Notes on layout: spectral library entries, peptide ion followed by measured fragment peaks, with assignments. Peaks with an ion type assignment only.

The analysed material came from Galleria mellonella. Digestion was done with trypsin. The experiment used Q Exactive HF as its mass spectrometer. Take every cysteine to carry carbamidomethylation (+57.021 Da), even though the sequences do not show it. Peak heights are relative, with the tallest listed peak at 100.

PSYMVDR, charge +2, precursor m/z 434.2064
> 251.103: 10 (int. SY)
> 267.116: 11 (int. YM-CO)
> 295.111: 10 (int. YM)
> 389.215: 18 (y_3)
> 520.257: 26 (y_4)
> 683.318: 67 (y_5)
> 770.350: 100 (y_6)
Reliability: 99%

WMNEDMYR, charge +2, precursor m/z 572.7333
> 216.099: 3 (int. NE-CO)
> 244.094: 6 (int. NE)
> 290.133: 20 (a_2)
> 318.128: 5 (b_2)
> 321.157: 9 (y_2-NH3)
> 338.184: 9 (y_2)
> 359.120: 9 (int. NED)
> 415.143: 3 (b_3-NH3)
> 452.195: 4 (y_3-NH3)
> 469.224: 37 (y_3)
> 490.160: 5 (int. MNED)
> 567.225: 4 (y_4-NH3)
> 584.252: 23 (y_4)
> 695.285: 7 (y_5-H2O)
> 713.293: 21 (y_5)
> 810.311: 16 (y_6-NH3)
> 827.336: 100 (y_6)
> 941.351: 6 (y_7-NH3)
> 958.377: 61 (y_7)
Reliability: 99%

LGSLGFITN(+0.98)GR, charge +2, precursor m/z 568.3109
> 201.124: 11 (int. SL)
> 205.098: 3 (int. GF)
> 215.140: 6 (int. IT)
> 230.151: 3 (a_3)
> 232.141: 45 (y_2)
> 240.135: 22 (b_3-H2O)
> 258.146: 26 (b_3)
> 315.167: 4 (int. GSLG)
> 318.183: 4 (int. LGF)
> 347.171: 11 (y_3)
> 431.190: 4 (y_4-NH3)
> 448.216: 21 (y_4)
> 557.309: 3 (b_6-H2O)
> 561.301: 35 (y_5)
> 708.370: 27 (y_6)
> 748.366: 3 (y_7-NH3)
> 765.391: 100 (y_7)
> 878.474: 17 (y_8)
> 965.507: 10 (y_9)
> 1022.528: 26 (y_10)
Reliability: 99%